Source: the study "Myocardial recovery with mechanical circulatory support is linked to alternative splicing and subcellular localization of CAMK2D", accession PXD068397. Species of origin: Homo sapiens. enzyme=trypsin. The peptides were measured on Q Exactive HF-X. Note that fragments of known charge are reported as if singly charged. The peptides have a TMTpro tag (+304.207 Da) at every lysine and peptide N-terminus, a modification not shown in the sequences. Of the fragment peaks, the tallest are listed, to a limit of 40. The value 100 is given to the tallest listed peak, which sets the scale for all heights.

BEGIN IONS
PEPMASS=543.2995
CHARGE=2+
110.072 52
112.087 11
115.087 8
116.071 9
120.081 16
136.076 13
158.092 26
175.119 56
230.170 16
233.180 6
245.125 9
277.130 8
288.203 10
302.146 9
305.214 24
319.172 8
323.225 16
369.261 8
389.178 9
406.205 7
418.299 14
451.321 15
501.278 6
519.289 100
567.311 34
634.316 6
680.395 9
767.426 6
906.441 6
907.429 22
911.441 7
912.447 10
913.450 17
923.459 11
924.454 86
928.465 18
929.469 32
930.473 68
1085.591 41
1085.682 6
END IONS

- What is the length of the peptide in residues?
  Residues: 7.

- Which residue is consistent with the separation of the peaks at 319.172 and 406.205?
  The peaks are 87.033 apart, matching serine (S) with residue mass 87.032.

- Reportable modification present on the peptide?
  No, none to report.

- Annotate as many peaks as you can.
  112.09 imm(R-NH3)
120.08 imm(F)
158.09 y1-NH3+
175.12 y1+
245.13 y2-NH3+
302.15 y3-NH3+
305.21 whole tag
319.17 y3+
389.18 y4-NH3+
406.21 y4+
501.28 y5-H2O+
519.29 y5+
567.31 b2+
634.32 y6+
680.40 b3+
767.43 b4+
1085.59 precursor+

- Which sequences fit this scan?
  FDLSGSR
Conf.: secure